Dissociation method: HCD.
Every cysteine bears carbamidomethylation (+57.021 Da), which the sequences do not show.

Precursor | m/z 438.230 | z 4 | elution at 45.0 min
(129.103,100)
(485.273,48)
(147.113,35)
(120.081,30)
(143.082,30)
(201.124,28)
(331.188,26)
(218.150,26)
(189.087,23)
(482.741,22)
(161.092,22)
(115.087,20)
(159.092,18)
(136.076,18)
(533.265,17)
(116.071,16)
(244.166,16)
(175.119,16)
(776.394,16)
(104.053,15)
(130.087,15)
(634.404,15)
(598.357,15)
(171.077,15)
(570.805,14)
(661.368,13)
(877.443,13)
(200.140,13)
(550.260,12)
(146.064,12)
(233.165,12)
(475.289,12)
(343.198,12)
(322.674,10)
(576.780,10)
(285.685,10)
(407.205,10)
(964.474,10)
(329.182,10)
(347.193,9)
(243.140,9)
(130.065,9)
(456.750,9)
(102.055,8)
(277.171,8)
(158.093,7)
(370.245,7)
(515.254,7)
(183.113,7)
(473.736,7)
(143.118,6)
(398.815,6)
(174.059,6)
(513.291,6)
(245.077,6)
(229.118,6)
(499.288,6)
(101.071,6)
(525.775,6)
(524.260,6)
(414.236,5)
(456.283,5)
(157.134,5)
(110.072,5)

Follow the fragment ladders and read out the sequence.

A precursor at m/z 438.230 with charge 4+ means a neutral mass of 1748.891 Da.

For the y series, read from the C-terminus and start from water plus a proton (19.018):
y1 147.113: +128.095 = K
y2 218.150: +71.037 = A
y3 347.193: +129.043 = E
y4 475.289: +128.096 = K
y5 661.368: +186.079 = W
y6 776.394: +115.026 = D
y7 877.443: +101.049 = T
y8 964.474: +87.031 = S
Last y -> MH+ (whole peptide): 785.42 = residues not identified by this step

With a proton (1.007) as the starting point, the b ladder from the N-terminus reads:
b2 143.082: +142.075 = maybe A + A
b4 370.245: +227.163 = possibly K + V
b5 485.273: +115.028 = D
b6 598.357: +113.084 = L/I

Between the cleavages of b 598.357 and y 964.474, by the precursor mass: 188.07 = possibly G + M, or S + T

Partial sequence: <gap 142.075><gap 227.163>DL<gap 188.07>STDWKEAK. Each L may be isoleucine.

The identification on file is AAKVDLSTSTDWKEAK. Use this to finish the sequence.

The gap of 142.075 is AA, calculated 142.074.
The gap of 227.163 is KV, calculated 227.163.
The gap of 188.07 is ST, calculated 188.080.
Total: 1748.894 Da calculated, 1748.891 Da from the precursor.

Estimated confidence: 0.99
Peaks accounted for:
102.055 → imm E
115.087 → a2+
129.103 → y1-H2O+
130.087 → y1-NH3+
143.082 → b2+
147.113 → y1+
159.092 → imm W
161.092 → int(ST-CO)
171.077 → int(ST-H2O)
189.087 → int(ST)
200.140 → y2-H2O+
201.124 → y2-NH3+
218.150 → y2+
229.118 → int(DL)
243.140 → b5++
322.674 → y5-NH3++
329.182 → y3-H2O+
331.188 → y5++
343.198 → b7++
347.193 → y3+
370.245 → b4+
414.236 → int(AKVD)
456.283 → int(KVDL)
473.736 → y8-H2O++
475.289 → y4+
482.741 → y8++
485.273 → b5+
524.260 → y9-H2O++
533.265 → y9++
576.780 → y10++
598.357 → b6+
661.368 → y5+
776.394 → y6+
877.443 → y7+
964.474 → y8+